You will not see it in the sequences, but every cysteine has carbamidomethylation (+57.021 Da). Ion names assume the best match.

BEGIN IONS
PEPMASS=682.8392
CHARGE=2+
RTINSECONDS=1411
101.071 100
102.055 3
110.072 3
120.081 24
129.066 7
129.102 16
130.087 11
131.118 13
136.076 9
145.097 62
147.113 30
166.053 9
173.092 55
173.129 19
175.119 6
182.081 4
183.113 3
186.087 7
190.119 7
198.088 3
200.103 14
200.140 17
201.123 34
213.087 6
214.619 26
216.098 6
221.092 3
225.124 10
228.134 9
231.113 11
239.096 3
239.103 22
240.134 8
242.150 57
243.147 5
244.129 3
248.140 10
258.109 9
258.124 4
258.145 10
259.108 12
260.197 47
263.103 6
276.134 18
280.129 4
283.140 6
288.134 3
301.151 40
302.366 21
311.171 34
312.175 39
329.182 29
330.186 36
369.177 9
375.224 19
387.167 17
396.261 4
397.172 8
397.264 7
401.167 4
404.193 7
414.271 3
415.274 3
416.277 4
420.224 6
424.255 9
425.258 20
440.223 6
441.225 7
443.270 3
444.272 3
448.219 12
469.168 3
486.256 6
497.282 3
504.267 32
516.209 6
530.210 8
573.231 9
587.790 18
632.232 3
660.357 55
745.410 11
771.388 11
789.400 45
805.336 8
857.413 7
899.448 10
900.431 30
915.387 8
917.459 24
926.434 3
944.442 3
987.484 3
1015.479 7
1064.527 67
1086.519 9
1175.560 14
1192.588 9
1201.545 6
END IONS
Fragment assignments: 101.071 = Q immonium | 1064.527 = y(9) | 145.097 = a(2) | 173.092 = b(2) | 660.357 = y(6) | 260.197 = y(2) | 789.400 = y(7) | 301.151 = b(3) | 504.267 = y(4) | 147.113 = y(1) | 900.431 = y(8)-NH3 | 120.081 = F immonium | 917.459 = y(8) | 375.224 = y(3) | 276.134 = int. QF | 587.790 = y(10)-H2O^2 | 129.102 = y(1)-H2O | 200.103 = int. AQ | 1175.560 = y(10)-NH3 | 448.219 = b(4) | 771.388 = y(7)-H2O | 130.087 = y(1)-NH3 | 248.140 = int. QF-CO | 899.448 = y(8)-H2O | 258.109 = int. QE | 1192.588 = y(10) | 404.193 = int. QFQ | 420.224 = a(4) | 1201.545 = b(11)-NH3 | 486.256 = y(4)-H2O | 283.140 = b(3)-H2O | 401.167 = int. GVED | 102.055 = E immonium
Candidate: TAQFQEGVEDIK, 99%
Formula: C59H93N15O22; Monoisotopic mass: 1363.6620 Da; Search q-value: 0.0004; From protein: RNA-binding transcriptional accessory protein (JBJ86_04130, A0AAN5T035); Position in protein: 634-645; Observed mass: 1363.664 Da; Order not fixed by the main ion series: T1-A2, G7-V8

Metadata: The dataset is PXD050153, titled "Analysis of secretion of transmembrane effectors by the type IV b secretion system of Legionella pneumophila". The sample under study is from Legionella pneumophila. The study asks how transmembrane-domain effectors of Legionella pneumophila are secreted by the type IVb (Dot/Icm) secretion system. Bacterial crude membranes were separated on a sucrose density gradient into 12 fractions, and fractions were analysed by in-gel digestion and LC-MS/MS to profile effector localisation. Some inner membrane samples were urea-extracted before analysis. Protease: trypsin. Measured on Q Exactive (HCD).